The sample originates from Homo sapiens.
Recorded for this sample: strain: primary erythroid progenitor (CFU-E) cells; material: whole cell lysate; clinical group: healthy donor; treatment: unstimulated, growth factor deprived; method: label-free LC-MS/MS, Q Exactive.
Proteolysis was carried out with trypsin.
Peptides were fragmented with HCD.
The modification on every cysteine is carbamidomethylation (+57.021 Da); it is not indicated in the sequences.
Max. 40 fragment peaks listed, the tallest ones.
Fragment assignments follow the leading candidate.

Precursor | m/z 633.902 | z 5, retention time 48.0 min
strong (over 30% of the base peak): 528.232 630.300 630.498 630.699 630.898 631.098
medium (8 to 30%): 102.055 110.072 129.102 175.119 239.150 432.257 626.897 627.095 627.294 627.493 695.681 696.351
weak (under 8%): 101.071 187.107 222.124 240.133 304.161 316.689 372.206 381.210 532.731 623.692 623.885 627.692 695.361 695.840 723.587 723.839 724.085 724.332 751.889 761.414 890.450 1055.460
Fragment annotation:
m/z 630.70: parent-NH3^5 M+1
m/z 630.50: parent-NH3^5
m/z 630.90: parent-NH3^5 M+2
m/z 631.10: parent-NH3^5 M+3
m/z 630.30: parent-H2O^5
m/z 695.68: y17+++
m/z 432.26: y3
m/z 239.15: b2-H2O
m/z 110.07: Imm-H
m/z 102.06: Imm-E
m/z 175.12: y1
m/z 316.69: y5++
m/z 761.41: y6
m/z 695.36: y11++
m/z 240.13: b2-NH3
m/z 890.45: y7
m/z 372.21: y6-H2O++
m/z 381.21: y6++
m/z 101.07: a1
m/z 304.16: y2
m/z 532.73: b9-NH3++
m/z 751.89: y12++
Candidate: QKENSDQNHPDNQQLKNEQEESIKER
How sure: very likely
Other contenders: none close
Calculated mass: 3164.4719 Da
Share of listed intensity explained: 67%
Backbone bonds with an ion: 9 of 25
From protein: Kinesin-like protein KIF15 (KIF15, Q9NS87)
Position in protein: 1228-1253
Protein's organism: Homo sapiens
Precursor neutral mass: 3164.474 Da
Order not fixed by the main ion series: Q1-H9, P10-Q14, K16-Q19, S22-I23